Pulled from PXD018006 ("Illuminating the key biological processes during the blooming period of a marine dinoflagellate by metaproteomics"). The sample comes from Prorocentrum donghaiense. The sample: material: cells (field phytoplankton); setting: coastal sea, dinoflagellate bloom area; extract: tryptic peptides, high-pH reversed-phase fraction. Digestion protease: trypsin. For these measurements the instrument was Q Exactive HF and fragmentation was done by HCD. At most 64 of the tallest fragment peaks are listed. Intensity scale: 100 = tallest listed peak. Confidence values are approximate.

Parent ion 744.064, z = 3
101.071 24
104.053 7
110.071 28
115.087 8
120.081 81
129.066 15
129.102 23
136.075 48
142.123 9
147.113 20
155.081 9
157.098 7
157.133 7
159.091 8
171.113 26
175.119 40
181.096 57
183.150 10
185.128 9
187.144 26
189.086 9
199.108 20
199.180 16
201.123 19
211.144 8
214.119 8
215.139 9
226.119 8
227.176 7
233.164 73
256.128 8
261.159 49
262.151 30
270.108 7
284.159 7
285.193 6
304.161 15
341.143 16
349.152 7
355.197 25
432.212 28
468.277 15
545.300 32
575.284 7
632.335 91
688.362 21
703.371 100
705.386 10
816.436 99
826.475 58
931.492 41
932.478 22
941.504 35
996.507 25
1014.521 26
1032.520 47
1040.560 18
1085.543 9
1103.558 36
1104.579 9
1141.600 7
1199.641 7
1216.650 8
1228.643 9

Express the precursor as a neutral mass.
2229.170 Da, i.e. (m/z − 1.00728) × 3.

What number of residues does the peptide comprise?
The peptide is 21 residues long.

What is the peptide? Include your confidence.
IPSAVGYQPTLATDLASLQER
Est. probability: 99%

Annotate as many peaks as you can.
175.12 y1 +R, 304.16 y2 +E, 432.21 y3 +Q, 545.30 y4 +L, 632.34 y5 +S, 703.37 y6 +A, 931.49 y8 +DL, 1032.52 y9 +T, 1103.56 y10 +A, 1216.65 y11 +L, 211.14 b2 +IP, 468.28 b5 +SAV, 688.36 b7 +GY, 816.44 b8 +Q, 1014.52 b10 +PT, 1085.54 y10-H2O, 1199.64 y11-NH3, 996.51 b10-H2O, 183.15 a2, 129.10 internal VG-CO, 157.10 internal VG, 157.13 internal LA-CO, 171.11 internal AV, 181.10 internal PT-H2O, 185.13 internal LA, 187.14 internal TL-CO, 199.11 internal PT, 201.12 internal SL, 215.14 internal TL, 226.12 internal QP, 256.13 internal PSA, 349.15 internal GYQ, 355.20 internal PSAV, 575.28 internal PSAVGY, 101.07 Imm-Q, 136.08 Imm-Y

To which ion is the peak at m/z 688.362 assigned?
m/z 688.362 is due to b7, that is, the first 7 residues (IPSAVGY), charge 1+.

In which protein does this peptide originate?
ATP synthase subunit beta, mitochondrial (PCOR1329_LOCUS84919, A0ABN9YDJ6, Prorocentrum cordatum), residues 8 to 28; number of other genes with the same peptide: 2.

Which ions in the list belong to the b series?
b2, b5, b7, b8 and b10.